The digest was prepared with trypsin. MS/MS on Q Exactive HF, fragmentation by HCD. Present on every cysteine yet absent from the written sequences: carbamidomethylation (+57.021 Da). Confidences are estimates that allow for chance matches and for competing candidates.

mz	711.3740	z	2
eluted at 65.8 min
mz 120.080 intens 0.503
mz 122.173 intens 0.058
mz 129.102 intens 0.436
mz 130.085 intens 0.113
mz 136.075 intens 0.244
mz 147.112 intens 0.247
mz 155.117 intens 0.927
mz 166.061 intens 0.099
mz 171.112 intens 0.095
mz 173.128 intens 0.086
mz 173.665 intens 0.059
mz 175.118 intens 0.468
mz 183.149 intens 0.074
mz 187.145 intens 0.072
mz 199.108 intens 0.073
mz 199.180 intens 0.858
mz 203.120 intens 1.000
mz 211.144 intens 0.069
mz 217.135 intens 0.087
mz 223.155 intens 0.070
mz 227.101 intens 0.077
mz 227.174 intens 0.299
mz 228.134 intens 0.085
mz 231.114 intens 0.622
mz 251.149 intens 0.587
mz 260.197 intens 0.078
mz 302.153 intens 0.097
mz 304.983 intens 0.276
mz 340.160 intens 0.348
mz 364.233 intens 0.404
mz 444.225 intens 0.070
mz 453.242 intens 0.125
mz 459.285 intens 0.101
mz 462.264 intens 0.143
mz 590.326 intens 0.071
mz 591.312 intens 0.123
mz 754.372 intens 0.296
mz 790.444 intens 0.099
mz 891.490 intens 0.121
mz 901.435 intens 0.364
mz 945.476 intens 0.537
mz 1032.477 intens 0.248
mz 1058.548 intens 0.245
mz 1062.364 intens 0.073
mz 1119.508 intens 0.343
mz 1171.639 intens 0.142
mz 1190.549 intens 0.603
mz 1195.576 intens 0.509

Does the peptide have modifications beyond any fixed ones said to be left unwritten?
None to report.

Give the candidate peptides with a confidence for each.
ILGSCTSLMQAIK (confidence 99%)

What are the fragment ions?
{"129.102": "y1-H2O+", "130.085": "y1-NH3+", "147.112": "y1+", "199.180": "a2+", "227.174": "b2+", "260.197": "y2+", "459.285": "y4+", "590.326": "y5+", "790.444": "y7+", "891.490": "y8+", "1195.576": "y11+"}
Looks chimeric with: VMASMFYEVSTR, 2+, precursor 710.83. Ions: y1+ 175.118, b2+ 231.114, b3+ 302.153, y4+ 462.264, y6+ 754.372, y7+ 901.435, y8+ 1032.477, y9+ 1119.508, y10+ 1190.549